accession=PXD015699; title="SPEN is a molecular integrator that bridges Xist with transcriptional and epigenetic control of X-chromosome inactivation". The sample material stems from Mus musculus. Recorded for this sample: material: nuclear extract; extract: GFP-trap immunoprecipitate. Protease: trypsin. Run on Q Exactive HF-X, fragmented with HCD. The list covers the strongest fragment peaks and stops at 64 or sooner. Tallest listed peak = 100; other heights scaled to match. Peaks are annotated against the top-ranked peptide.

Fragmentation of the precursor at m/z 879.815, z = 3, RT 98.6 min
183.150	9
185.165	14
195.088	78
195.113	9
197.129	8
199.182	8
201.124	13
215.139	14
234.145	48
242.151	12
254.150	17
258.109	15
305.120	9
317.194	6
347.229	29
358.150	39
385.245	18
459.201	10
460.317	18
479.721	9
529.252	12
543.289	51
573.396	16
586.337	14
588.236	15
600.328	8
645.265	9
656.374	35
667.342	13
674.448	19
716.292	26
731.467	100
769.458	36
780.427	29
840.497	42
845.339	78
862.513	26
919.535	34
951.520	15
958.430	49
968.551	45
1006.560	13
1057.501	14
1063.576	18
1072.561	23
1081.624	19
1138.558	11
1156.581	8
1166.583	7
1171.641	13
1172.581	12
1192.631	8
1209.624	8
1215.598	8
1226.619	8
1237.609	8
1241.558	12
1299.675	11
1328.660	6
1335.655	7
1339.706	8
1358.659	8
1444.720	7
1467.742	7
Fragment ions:
* 317.194 = y3
* 543.289 = y5
* 600.328 = b5
* 656.374 = y6
* 769.458 = y7
* 840.497 = y8
* 951.520 = y9-NH3
* 968.551 = y9
* 1072.561 = b9
* 1081.624 = y10
* 1171.641 = b10
Leading candidate: TKEQIVEMLVQEQLQAILPEAAR (confident, 99%)
Calculated mass: 2636.4207 Da
Intensity explained: 23%
Backbone bonds with an ion: 10 of 22
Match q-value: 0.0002
Protein: SCAN domain-containing protein 1 (Scand1, Q571L0)
Protein positions: 144-166
Neutral mass: 2636.423 Da
Stretches of unproven order: T1-I5, V6-L9, Q11-Q13, P19-E20, A21-R23